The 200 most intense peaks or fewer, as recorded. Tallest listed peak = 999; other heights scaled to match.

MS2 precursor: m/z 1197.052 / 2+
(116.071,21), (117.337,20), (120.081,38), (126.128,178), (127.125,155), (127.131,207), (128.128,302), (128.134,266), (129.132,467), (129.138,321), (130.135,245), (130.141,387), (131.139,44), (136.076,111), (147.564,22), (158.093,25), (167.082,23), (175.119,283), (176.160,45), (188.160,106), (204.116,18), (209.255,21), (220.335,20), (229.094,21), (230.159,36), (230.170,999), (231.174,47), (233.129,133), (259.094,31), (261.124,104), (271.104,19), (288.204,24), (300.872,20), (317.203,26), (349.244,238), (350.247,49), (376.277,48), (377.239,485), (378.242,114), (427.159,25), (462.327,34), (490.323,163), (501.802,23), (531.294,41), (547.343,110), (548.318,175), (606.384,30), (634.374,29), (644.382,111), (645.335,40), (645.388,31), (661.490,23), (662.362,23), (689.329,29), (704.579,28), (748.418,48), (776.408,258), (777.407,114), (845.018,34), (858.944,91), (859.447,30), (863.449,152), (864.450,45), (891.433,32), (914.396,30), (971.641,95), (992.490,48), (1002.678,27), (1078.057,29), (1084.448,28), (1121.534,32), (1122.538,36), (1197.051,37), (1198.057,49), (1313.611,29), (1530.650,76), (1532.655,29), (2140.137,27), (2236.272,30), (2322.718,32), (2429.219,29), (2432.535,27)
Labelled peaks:
immonium F	120.08
tag reporter	126.13
tag reporter	127.13
tag reporter	127.13
tag reporter	128.13
tag reporter	128.13
tag reporter	129.13
tag reporter	129.14
tag reporter	130.14
tag reporter	130.14
tag reporter	131.14
immonium Y	136.08
y1-NH3	158.09
y1	175.12
internal NN	229.09
intact tag	230.17
intact tag 13C	231.17
internal PY-CO	233.13
internal EE	259.09
internal PY	261.12
y2	288.20
a1	349.24
a1 13C	350.25
b1	377.24
b1 13C	378.24
a2	462.33
b2	490.32
y4-NH3	531.29
b3	547.34
y4	548.32
a4	606.38
b4	634.37
y5-NH3	645.34
y5	662.36
b5	748.42
y6	776.41
y6 13C	777.41
b6	863.45
b6 13C	864.45
y7	891.43
b7	992.49
b8	1121.53
b8 13C	1122.54
prec^2+	1197.05
y12	1530.65
Peptide call: (tmt)-FLGSNDEEMSYDNNPYIR
Match confidence: 99%
Theoretical neutral mass: 2392.0844 Da; Intensity explained: 84%; Bonds covered: 14 of 17; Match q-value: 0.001; Protein's organism: Mus musculus; Observed mass: 2392.089 Da; Stretches of unproven order: M9-Y11, P15-Y16

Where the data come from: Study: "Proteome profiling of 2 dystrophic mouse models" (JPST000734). Derived from Mus musculus. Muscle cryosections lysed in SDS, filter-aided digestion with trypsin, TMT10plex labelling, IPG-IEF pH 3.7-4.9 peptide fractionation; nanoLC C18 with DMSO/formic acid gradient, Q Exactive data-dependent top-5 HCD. Experimental condition: strain: C57BL/6 background; material: tibialis anterior muscle; health: mixed: healthy and Duchenne muscular dystrophy models; multiplexed genotypes: wild type, mdx, mdx52 (3 mice each); fraction: IEF fraction 11. Cleaved with trypsin. Instrument and fragmentation method: Q Exactive, HCD.